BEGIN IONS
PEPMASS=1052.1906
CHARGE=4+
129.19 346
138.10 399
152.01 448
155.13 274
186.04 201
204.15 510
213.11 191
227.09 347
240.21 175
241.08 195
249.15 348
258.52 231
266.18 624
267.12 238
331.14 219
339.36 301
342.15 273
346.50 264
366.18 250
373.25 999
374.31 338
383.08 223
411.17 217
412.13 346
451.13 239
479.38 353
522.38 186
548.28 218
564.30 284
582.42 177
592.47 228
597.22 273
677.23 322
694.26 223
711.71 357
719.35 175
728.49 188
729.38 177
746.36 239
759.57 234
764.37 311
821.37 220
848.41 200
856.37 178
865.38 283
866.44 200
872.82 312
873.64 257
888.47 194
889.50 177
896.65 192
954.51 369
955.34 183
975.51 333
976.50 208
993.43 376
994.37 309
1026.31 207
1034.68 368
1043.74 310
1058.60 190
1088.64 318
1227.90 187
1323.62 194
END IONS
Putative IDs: no peptide assigned

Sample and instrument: Organism of origin: Mus musculus. Measurements were performed with Orbitrap Fusion Lumos as the instrument. Low-resolution MS/MS; allow 0.5 m/z on fragment masses.